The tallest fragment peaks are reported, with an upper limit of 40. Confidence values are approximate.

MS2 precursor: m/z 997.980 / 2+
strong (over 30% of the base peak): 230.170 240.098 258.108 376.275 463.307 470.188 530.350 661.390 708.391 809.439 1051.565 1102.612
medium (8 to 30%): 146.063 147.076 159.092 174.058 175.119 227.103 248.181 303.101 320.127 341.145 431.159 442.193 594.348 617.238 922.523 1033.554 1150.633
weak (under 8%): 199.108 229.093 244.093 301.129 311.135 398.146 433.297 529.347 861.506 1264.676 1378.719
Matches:
1. [Acetyl]-MEQWNNVELTNMSK[TMT6plex] (secure)
Molecular formula: C82[13C]4H136N21[15N]O28S2; Monoisotopic mass: 1993.9440 Da; Explained intensity: 61%; Cleavages seen: 13 of 13; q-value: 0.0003; Source protein: Hydroxylysine kinase (Hykk, Q8SY12); Species: Drosophila melanogaster; Precursor neutral mass: 1993.945 Da
Labelled peaks: 376.275 -> y1, 463.307 -> y2, 594.348 -> y3, 708.391 -> y4, 809.439 -> y5, 922.523 -> y6, 1051.565 -> y7, 1150.633 -> y8, 1264.676 -> y9, 1378.719 -> y10, 174.058 -> b1, 303.101 -> b2, 431.159 -> b3, 617.238 -> b4, 1033.554 -> y7-H2O, 146.063 -> a1, 229.093 -> int. NN, 240.098 -> int. EQ-H2O, 258.108 -> int. EQ, 301.129 -> int. WN, 159.092 -> imm W, 230.170 -> cleaved tag

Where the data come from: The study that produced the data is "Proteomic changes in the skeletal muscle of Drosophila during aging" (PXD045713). The sample comes from Drosophila melanogaster. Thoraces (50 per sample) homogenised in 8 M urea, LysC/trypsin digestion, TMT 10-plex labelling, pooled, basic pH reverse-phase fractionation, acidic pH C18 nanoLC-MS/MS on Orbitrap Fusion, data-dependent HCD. The sample: run type: fraction series; strain: w1118; material: thorax (skeletal muscle), male; mixed conditions: age 1 week and 8 weeks; fraction: 13. Digested with trypsin. The instrument in this experiment was Orbitrap Fusion; ions were fragmented by HCD.